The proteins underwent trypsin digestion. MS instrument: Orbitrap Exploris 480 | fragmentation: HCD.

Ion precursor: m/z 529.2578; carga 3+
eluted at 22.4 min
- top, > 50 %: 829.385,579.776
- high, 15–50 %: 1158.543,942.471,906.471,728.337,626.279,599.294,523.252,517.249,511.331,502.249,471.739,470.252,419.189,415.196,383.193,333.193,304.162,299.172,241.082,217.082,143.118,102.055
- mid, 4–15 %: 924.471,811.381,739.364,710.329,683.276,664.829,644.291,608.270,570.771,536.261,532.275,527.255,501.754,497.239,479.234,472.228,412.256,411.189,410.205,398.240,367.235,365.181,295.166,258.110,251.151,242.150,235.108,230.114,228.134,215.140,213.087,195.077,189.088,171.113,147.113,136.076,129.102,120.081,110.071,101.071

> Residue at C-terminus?
Lysine [K].

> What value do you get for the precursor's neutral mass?
First m/z − 1.00728, then × 3: 1584.752 Da.

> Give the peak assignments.
y1 +K = 147.113; y2 +W = 333.193; y3 +H = 470.252; y4 +E = 599.294; y5 +E = 728.337; y6 +T = 829.385; y6(2+) = 415.196; y7 +L = 942.471; y7(2+) = 471.739; y8(2+) +E = 536.261; y9 +S = 1158.543; y9(2+) = 579.776; y11(2+) +GI = 664.829; b2 +QE = 258.110; b6 = 644.291; y1-18 = 129.102; y5-18 = 710.329; y6-18 = 811.381; y8-18(2+) = 527.255; y9-18(2+) = 570.771; b2-17 = 241.082; b4-18 = 410.205; b4-17 = 411.189; b5-18 = 497.239; b6-18 = 626.279; b7-18 = 739.364; a1 = 101.071; a2 = 230.114; prec-18(3+) = 523.252; internal GI-28 = 143.118; internal GI = 171.113; internal SE-28 = 189.088; internal LT = 215.140; internal SE = 217.082; imm. E = 102.055; imm. H = 110.071

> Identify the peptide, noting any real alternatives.
1. QEGISELTEEHWK, probability 0.99

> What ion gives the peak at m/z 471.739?
m/z 471.739 is due to y7(2+), that is, the last 7 residues (LTEEHWK), charge 2+.

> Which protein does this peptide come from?
tRNA 2-thiouridine synthesizing protein E (SAMN02745219_00880, A0A1M6DA88, Desulfofundulus thermosubterraneus), residues 36 to 48.